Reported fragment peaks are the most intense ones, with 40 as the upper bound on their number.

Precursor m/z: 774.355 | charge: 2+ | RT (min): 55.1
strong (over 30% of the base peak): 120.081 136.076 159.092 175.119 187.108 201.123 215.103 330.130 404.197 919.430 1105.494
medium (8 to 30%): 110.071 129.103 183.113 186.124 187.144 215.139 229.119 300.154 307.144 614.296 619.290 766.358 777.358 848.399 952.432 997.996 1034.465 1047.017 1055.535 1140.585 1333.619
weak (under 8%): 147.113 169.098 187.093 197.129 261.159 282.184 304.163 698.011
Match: DVDIADAAYYFER (0.99)
Modified residues: none; Calculated monoisotopic mass: 1546.6940 Da; Intensity explained: 67%; Backbone bonds with an ion: 10 of 12; Protein match: Tumor-associated calcium signal transducer 2 (Tacstd2, Q8BGV3); Protein positions: 210-222; Protein's organism: Mus musculus
Fragment assignments:
120.081 → Imm-F
136.076 → Imm-Y
175.119 → y1+
187.108 → a2+
201.123 → int DI-CO
215.103 → b2+
229.119 → int DI
300.154 → int DIA
304.163 → y2+
330.130 → b3+
614.296 → y4+
777.358 → y5+
848.399 → y6+
919.430 → y7+
1034.465 → y8+
1105.494 → y9+
1333.619 → y11+

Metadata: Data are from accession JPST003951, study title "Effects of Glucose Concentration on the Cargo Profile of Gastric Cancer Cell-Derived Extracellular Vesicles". organism=Mus musculus. Conditions of this sample: strain: GAN-KP gastric cancer cells; material: extracellular vesicles from conditioned medium. The proteins underwent trypsin digestion. The spectra were recorded on Q Exactive.